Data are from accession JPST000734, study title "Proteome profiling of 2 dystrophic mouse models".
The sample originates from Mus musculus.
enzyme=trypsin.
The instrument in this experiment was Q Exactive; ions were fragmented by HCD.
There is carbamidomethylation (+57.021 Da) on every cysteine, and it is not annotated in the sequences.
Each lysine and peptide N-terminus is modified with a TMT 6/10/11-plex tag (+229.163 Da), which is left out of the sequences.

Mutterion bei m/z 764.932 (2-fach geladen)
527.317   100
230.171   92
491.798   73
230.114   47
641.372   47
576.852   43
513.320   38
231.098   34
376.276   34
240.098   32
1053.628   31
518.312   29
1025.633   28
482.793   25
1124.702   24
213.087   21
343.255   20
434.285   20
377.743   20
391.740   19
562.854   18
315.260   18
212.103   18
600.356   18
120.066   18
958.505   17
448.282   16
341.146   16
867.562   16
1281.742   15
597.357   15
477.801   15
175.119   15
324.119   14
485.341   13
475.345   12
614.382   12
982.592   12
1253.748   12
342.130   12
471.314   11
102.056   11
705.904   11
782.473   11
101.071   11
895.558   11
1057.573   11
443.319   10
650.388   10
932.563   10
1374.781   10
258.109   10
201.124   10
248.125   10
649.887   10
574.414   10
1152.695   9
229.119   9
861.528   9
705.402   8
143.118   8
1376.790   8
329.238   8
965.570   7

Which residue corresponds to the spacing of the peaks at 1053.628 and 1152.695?
Observed difference: 99.067. Matching residue: valine (V). Residue mass: 99.068.

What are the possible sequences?
  VREPAISAVEQT	99%

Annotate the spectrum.
imm. Q at 101.071, y1-H2O at 102.056, y1 at 120.066, IS internal at 201.124, VE internal at 229.119, y2-H2O at 230.114, whole tag at 230.171, y2-NH3 at 231.098, EQ-H2O internal at 240.098, y2 at 248.125, EQ internal at 258.109, b1 at 329.238, b6++ at 448.282, b7-H2O++ at 482.793, b2 at 485.341, b7++ at 491.798, b8-H2O++ at 518.312, b8++ at 527.317, b9++ at 576.852, b3-NH3 at 597.357, b3 at 614.382, b10++ at 641.372, b11++ at 705.402, b11++ 13C at 705.904, b5 at 782.473, a6 at 867.562, b6 at 895.558, b7-NH3 at 965.570, b7 at 982.592, a8 at 1025.633, b8 at 1053.628, a9 at 1124.702, b9 at 1152.695, a10 at 1253.748, b10 at 1281.742

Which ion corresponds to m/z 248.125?
Ion y2 is the peak at m/z 248.125: the last 2 residues (QT), charge 1+.

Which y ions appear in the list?
y1 and y2.

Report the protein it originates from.
Titin (Ttn, A2ASS6), residues 437 to 448.

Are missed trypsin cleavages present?
The missed-cleavage count is 1, with no cut after R2.